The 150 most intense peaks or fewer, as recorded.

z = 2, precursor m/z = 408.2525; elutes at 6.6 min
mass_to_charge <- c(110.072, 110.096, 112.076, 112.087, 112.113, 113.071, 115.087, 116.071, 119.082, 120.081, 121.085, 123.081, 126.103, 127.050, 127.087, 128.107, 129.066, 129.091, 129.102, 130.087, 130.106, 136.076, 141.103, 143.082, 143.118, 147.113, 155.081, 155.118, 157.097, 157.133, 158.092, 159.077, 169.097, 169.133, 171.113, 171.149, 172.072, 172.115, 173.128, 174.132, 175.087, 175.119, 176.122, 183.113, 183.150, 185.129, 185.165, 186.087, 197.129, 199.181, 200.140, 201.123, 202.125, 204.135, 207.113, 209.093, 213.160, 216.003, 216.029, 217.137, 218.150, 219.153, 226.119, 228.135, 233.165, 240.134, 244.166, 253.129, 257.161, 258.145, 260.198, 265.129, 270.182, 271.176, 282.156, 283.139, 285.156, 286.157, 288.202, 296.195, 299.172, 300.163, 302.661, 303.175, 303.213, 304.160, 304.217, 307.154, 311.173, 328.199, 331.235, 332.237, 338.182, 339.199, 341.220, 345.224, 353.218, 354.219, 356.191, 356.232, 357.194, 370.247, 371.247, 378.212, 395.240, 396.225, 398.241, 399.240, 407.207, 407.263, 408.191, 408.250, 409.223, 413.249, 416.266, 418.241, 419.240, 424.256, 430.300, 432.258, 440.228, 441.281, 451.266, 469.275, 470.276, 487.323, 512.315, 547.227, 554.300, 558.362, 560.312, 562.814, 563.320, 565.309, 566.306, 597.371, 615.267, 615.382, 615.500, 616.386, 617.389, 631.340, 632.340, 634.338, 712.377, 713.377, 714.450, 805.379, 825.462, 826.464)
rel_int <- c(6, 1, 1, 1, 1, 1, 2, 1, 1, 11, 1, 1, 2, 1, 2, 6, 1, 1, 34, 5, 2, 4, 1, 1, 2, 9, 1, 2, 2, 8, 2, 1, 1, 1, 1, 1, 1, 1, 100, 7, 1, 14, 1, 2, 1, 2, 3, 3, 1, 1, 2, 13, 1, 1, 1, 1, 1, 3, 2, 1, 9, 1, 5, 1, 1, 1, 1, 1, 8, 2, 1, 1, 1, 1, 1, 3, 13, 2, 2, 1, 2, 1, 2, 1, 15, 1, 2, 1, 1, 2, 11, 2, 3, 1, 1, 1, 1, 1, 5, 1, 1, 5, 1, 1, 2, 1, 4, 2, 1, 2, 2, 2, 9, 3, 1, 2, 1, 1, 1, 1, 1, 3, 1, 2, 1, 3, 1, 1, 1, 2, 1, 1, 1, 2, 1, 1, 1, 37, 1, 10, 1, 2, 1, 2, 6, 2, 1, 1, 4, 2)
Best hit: TVGAGVIAK [confident]
Molecular formula: C36H66N10O11
Calculated mass: 814.4913 Da
Precursor mass error: -1.0 ppm
Matched intensity: 57%
Bond coverage: 8 of 8
Taxon: Brachypodium distachyon
Residues the ladder does not order: none
Peak assignments:
129.066,internal GA
129.102,y1-H2O
130.087,y1-NH3
130.106,y1-H2O isotope
147.113,y1
157.097,internal VG
157.133,internal IA-CO
173.128,a2
174.132,a2 isotope
183.113,b2-H2O
185.129,internal IA
185.165,internal VI-CO
186.087,internal GAG
200.140,y2-H2O
201.123,b2
202.125,b2 isotope
213.160,internal VI
218.150,y2
219.153,y2 isotope
228.135,internal VGA
240.134,b3-H2O
244.166,y5^2
258.145,b3
270.182,internal GVI
285.156,internal VGAG
286.157,internal VGAG isotope
311.173,b4-H2O
331.235,y3
332.237,y3 isotope
341.220,internal AGVI
408.250,parent^2
430.300,y4
487.323,y5
558.362,y6
615.382,y7
616.386,y7 isotope
617.389,y7 2nd isotope
714.450,y8

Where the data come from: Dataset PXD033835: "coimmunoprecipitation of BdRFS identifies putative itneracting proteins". The sample analysed here came from Brachypodium distachyon. Conditions of this sample: material: leaf; health: healthy; extract: co-immunoprecipitation eluate, in-gel trypsin digest. Digestion of the proteins employed trypsin. Instrument: Q Exactive HF (fragmentation by HCD).